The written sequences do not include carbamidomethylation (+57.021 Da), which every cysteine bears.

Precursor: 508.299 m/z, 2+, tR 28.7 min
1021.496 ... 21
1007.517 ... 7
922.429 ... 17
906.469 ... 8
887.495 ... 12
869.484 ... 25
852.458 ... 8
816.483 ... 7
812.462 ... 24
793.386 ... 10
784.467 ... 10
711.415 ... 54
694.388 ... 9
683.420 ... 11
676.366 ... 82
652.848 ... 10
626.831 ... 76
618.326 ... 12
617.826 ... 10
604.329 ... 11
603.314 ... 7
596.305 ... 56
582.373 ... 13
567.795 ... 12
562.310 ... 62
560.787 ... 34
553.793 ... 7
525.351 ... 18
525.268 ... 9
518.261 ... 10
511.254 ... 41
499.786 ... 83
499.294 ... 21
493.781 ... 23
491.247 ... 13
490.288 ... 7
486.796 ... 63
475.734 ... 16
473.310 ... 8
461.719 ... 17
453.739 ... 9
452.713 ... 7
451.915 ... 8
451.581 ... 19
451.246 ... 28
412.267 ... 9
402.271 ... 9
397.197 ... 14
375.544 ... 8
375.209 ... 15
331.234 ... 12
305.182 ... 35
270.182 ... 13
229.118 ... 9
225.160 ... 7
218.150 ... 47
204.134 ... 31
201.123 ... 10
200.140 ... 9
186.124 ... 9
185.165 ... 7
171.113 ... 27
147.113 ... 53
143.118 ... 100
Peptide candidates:
#1 [+43.0058]-RVLLGETGK (confidence 80%)
Neutral mass: 1014.583 Da
Explained peaks: y1+ = 147.113, y2-H2O+ = 186.124, y2+ = 204.134, y3+ = 305.182, b3+ = 412.267, y5+ = 491.247, precursor-H2O++ = 499.294, precursor-NH3++ = 499.786, b4+ = 525.351, b5+ = 582.373, y6+ = 604.329, a6+ = 683.420, b6-NH3+ = 694.388, b6+ = 711.415, a7+ = 784.467, b7+ = 812.462, y8+ = 816.483, b8-NH3+ = 852.458, b8+ = 869.484

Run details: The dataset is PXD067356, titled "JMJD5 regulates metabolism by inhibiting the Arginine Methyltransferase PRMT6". Species listed for the study: Homo sapiens and Mus musculus. The sample: genotype: JMJD5 wild type. Protease for the digest: trypsin. How were the spectra acquired? On Orbitrap Fusion Lumos, using HCD.